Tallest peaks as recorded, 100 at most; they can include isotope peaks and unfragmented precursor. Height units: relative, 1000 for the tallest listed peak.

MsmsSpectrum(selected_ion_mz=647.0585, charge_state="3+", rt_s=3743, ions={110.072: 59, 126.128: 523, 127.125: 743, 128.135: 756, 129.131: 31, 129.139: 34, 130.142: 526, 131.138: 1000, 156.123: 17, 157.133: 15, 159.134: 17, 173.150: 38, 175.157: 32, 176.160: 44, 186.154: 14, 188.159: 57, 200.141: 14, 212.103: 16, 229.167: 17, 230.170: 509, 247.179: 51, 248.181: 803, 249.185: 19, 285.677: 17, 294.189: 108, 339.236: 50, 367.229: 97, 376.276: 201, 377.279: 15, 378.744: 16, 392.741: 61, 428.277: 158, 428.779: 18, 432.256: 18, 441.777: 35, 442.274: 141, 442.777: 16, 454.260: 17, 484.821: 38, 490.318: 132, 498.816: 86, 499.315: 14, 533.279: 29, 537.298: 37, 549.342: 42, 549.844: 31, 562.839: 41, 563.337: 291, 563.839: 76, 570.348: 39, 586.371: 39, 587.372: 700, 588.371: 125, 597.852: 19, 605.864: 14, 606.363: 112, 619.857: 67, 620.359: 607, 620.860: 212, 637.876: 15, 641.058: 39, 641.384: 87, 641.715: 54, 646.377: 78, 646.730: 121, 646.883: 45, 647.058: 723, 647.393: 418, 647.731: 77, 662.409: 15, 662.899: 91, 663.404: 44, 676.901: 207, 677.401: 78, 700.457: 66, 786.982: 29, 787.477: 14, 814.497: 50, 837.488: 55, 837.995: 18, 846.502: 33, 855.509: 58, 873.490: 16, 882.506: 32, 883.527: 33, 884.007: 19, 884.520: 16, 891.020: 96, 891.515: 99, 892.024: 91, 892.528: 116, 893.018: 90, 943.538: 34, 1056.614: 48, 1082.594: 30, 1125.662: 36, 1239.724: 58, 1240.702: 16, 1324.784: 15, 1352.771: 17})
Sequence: [TMT6plex]-TVLRDEIIAWHK[TMT6plex] (85%) or something unlisted (15%)
Formula: C84[13C]8H149N21[15N]2O22
Matched intensity: 54%
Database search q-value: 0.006
From protein: Transformation/transcription domain associated protein (TRRAP, A0ABI7WBC1)
Position in protein: 3785-3796
Taxon: Felis catus
Measured neutral mass: 1938.154 Da
Fragment matches:
mz,ion
110.072,immonium H
126.128,tag reporter
127.125,tag reporter
128.135,tag reporter
129.131,tag reporter
129.139,tag reporter
130.142,tag reporter
131.138,tag reporter
230.170,whole tag
376.276,y1
377.279,y1 M+1
442.274,y5++
442.777,y5++ M+1
498.816,y6++
499.315,y6++ M+1
563.337,y7++
563.839,y7++ M+1
641.058,p-H2O+++
641.384,p-NH3+++
641.715,p-NH3+++ M+1
647.058,p+++
647.393,p+++ M+1
647.731,p+++ M+2
814.497,b5
883.527,y5
943.538,b6
1056.614,b7
1125.662,y7
1240.702,y8

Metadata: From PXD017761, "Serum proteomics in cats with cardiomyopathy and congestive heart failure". Organism(s): Felis catus. The sample: material: serum. The digestion used trypsin. MS instrument: Q Exactive.